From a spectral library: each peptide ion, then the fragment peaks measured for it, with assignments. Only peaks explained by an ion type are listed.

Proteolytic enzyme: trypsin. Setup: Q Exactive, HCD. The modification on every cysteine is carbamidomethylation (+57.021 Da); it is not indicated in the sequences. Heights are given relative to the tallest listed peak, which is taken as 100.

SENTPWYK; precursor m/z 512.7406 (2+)
74.061,3 immonium T
84.045,5 immonium E-H2O
84.081,11 immonium K-NH3
87.056,17 immonium N
102.055,9 immonium E
129.102,18 y1-H2O
130.086,13 y1-NH3
136.076,7 immonium Y
147.113,23 y1
159.091,5 immonium W
188.103,6 int(NT-CO)
189.087,100 a2
199.071,4 b2-H2O
216.097,9 int(NT)
217.082,46 b2
256.144,12 int(PW-CO)
284.139,25 int(PW)
292.165,3 y2-H2O
310.176,24 y2
331.124,4 b3
447.202,7 int(PWY)
496.255,8 y3
593.307,38 y4
694.354,7 y5
790.388,5 y6-H2O
791.372,8 y6-NH3
808.397,17 y6
Estimated confidence: 0.99

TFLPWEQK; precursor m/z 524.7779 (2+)
74.061,7 a1
84.045,6 immonium E-H2O
84.081,16 immonium K-NH3
86.097,82 immonium L/I
101.071,10 immonium Q
102.055,8 immonium E
120.081,34 immonium F
129.102,29 y1-H2O
147.113,12 y1
221.128,100 a2
249.123,50 b2
258.145,8 y2-NH3
275.171,9 y2
284.139,11 int(PW)
344.176,9 y5²⁺
386.203,7 y3-H2O
404.213,5 y3
413.182,9 int(PWE)
541.241,5 int(PWEQ)
590.293,6 y4
687.346,31 y5
800.430,9 y6
Estimated confidence: 0.99

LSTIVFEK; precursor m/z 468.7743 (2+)
72.081,2 immonium V
74.061,6 immonium T
84.045,5 immonium E-H2O
84.081,6 immonium K-NH3
86.097,100 immonium L/I
120.081,6 immonium F
129.102,9 y1-H2O
130.086,4 y1-NH3
147.113,11 y1
173.128,14 a2
183.113,2 b2-H2O
187.144,9 int(TI-CO)
197.128,2 int(TI-H2O)
201.123,6 b2
213.159,2 int(IV)
215.139,6 int(TI)
219.149,2 int(VF-CO)
247.143,2 int(VF)
258.144,3 y2-H2O
276.155,5 y2
284.160,5 b3-H2O
302.171,2 b3
314.207,3 int(TIV)
401.239,1 int(STIV)
423.223,10 y3
522.292,8 y4
635.375,3 y5
736.424,3 y6
823.455,4 y7
Estimated confidence: 0.99